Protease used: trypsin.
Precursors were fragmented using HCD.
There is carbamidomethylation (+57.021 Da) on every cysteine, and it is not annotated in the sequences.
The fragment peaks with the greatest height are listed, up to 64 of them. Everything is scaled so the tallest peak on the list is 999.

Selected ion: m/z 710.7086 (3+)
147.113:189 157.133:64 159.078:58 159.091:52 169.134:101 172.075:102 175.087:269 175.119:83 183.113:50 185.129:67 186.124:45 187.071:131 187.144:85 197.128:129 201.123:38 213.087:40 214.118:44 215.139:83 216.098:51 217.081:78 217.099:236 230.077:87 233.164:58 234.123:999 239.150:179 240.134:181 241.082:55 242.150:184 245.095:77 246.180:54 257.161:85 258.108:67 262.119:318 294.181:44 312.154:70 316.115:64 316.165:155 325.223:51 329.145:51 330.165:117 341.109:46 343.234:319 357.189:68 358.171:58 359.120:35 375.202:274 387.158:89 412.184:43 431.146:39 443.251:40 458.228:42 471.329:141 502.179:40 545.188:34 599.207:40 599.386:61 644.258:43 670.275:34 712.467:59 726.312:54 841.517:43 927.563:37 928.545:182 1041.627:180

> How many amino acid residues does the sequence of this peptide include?
Residues: 19.

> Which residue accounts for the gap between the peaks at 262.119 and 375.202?
That is a gap of 113.083, so it matches leucine or isoleucine (L/I) (residue mass 113.084).

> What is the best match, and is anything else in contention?
- NFLAGEEDNVISQ[+0.9840]IQKPVK (confidence 98%)

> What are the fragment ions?
y1	147.11
internal LA-CO	157.13
internal GE-CO	159.08
internal PV-CO	169.13
internal IS-H2O	183.11
internal LA	185.13
internal NV-CO	186.12
internal GE	187.07
internal PV	197.13
internal IS	201.12
internal NV	214.12
internal SQ[+0.9840]	217.08
internal DN	230.08
a2	234.12
internal IQ	242.15
b2-NH3	245.10
y2	246.18
internal QK	257.16
internal AGE	258.11
b2	262.12
internal ISQ[+0.9840]-H2O	312.15
internal GEE	316.12
y3-H2O	325.22
internal DNV	329.15
internal ISQ[+0.9840]	330.17
internal EDN-H2O	341.11
y3	343.23
b3-H2O	357.19
internal EDN	359.12
b3	375.20
internal ISQ[+0.9840]I	443.25
y4	471.33
y5	599.39
y6	712.47
y7	841.52
y8	928.55
y9	1041.63

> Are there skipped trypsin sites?
No, none.

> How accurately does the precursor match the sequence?
Error +1.7 ppm vs. calculated m/z 710.7074.

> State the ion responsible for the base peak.
m/z 234.123 is due to a2, that is, the first 2 residues (NF), charge 1+, minus CO.